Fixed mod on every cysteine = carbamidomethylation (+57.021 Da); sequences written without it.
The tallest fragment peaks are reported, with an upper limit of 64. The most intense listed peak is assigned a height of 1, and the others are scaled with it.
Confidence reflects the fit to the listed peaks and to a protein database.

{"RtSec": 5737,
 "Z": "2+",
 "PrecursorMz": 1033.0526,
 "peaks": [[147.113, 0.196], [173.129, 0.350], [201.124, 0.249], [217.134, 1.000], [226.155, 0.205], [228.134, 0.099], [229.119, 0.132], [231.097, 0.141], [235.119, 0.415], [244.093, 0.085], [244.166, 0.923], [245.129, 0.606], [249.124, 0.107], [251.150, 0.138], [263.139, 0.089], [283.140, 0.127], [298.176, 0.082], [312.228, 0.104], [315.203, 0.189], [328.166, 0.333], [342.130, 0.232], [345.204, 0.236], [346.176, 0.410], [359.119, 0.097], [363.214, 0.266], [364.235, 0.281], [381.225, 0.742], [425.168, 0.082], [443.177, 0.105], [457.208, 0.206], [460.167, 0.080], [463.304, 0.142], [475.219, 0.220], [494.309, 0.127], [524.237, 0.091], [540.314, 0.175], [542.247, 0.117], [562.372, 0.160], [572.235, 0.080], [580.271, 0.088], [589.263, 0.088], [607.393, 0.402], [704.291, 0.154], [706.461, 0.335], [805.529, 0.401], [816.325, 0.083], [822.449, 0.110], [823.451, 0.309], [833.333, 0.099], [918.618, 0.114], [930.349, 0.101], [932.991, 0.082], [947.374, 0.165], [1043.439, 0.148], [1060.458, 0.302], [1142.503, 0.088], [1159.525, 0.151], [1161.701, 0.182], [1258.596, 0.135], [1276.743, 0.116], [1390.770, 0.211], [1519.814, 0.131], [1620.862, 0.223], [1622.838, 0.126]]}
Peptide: SLPFTENDENIVVLIHPK
Certainty: 99%
PTMs: none; Molecular formula: C94H149N23O29; Calculated monoisotopic mass: 2064.0892 Da; Explained intensity: 52%; Bonds covered: 14 of 17; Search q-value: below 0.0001; Order taken from the database: S1-L2, N7-D8, E9-N10
Peaks accounted for:
244.166	y2
381.225	y3
346.176	int PFT
607.393	y5
805.529	y7
173.129	a2
706.461	y6
328.166	int PFT-H2O
364.235	int LIH
363.214	y3-H2O
201.124	b2
1620.862	y14
475.219	int PFTE
1390.770	y12
226.155	y2-H2O
147.113	y1
1161.701	y10
704.291	int PFTEND
463.304	int VLIH
1519.814	y13
494.309	y4
918.618	y8
312.228	int IVV
359.119	int END
589.263	int PFTEN
932.991	y16++
298.176	b3
460.167	int TEND

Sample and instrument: Sample organism: Staphylococcus aureus. Sample conditions: strain: SA191REV (sequence type 239); material: cells; medium: LB. The protein sample was treated with trypsin for digestion. Spectra from Q Exactive HF.